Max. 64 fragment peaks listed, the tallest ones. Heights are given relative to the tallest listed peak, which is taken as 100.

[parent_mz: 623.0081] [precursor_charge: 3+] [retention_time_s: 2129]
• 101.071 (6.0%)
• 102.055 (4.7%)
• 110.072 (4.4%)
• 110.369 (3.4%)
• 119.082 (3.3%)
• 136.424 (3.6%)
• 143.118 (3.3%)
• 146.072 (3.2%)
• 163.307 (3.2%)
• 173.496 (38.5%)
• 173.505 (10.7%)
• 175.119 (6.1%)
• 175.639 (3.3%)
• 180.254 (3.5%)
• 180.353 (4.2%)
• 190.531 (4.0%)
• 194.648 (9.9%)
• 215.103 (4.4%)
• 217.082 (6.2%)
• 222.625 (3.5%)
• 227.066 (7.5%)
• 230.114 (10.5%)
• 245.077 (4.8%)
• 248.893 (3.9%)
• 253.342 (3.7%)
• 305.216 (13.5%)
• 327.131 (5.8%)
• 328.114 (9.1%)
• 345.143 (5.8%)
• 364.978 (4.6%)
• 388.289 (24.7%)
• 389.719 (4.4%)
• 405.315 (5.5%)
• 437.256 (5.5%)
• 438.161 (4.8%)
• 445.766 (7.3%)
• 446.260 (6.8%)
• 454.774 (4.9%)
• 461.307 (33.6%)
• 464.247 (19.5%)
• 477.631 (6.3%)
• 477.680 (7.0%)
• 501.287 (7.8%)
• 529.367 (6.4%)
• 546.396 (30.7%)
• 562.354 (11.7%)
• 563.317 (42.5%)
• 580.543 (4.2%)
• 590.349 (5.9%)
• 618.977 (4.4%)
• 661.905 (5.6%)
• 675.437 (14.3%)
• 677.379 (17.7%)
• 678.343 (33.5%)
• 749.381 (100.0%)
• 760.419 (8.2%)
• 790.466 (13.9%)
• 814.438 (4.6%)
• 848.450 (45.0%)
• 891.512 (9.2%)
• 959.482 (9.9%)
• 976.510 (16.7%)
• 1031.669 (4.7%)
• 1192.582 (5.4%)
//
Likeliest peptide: LK[+304.2071]EDTQVADVTTSR
Assignment confidence: 99%
Competing matches: n/a
Formula: C72[13C]7H136N20[15N]2O29; Monoisotopic mass: 1866.0019 Da; Explained intensity: 65%; Backbone bonds with an ion: 10 of 13; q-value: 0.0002; From protein: Fatty acid synthase (Fasn, P19096); Position in protein: 1070-1083; Taxon: Mus musculus; Order taken from the database: L1-K2, T11-S13
Interpreted peaks: 175.119 is y(1)+ | 464.247 is y(4)+ | 563.317 is y(5)+ | 678.343 is y(6)+ | 749.381 is y(7)+ | 848.450 is y(8)+ | 976.510 is y(9)+ | 1192.582 is y(11)+ | 546.396 is b(2)+ | 675.437 is b(3)+ | 790.466 is b(4)+ | 891.512 is b(5)+ | 446.260 is b(5)++ | 959.482 is y(9)-NH3+ | 529.367 is b(2)-NH3+ | 437.256 is b(5)-H2O++ | 501.287 is b(6)-H2O++ | 215.103 is internal DV | 217.082 is internal DT | 227.066 is internal ED-H2O | 230.114 is internal TQ | 245.077 is internal ED | 327.131 is internal DTQ-H2O | 345.143 is internal DTQ | 562.354 is internal K[+304.2071]E | 677.379 is internal K[+304.2071]ED | 101.071 is immonium Q | 102.055 is immonium E | 305.216 is cleaved tag

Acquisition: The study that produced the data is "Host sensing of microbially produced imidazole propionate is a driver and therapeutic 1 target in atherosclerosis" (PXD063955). The sample originates from Mus musculus. Proteins were digested with trypsin. Mass spectrometer Orbitrap Fusion, fragmentation HCD.